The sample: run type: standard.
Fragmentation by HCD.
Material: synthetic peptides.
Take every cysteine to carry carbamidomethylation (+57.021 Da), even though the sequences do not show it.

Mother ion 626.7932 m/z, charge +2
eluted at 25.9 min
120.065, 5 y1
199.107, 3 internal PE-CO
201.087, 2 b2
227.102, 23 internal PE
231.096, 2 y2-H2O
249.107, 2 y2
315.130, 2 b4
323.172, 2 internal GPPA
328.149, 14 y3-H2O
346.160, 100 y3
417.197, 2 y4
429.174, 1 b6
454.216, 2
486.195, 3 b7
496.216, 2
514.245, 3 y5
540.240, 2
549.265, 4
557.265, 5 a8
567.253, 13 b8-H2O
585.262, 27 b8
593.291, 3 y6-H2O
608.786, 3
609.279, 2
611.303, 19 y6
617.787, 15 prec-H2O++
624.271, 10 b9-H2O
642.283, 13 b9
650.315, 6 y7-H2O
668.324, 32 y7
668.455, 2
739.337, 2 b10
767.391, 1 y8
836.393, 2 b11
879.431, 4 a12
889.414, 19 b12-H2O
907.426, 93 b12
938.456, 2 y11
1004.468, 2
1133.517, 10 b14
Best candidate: AEGGGGGVGPPAPET (0.99)
PTMs: none; Molecular formula: C52H81N15O21; Calculated mass: 1251.5731 Da; Matched intensity: 96%; Backbone bonds with an ion: 11 of 14; Order not fixed by the main ion series: A1-E2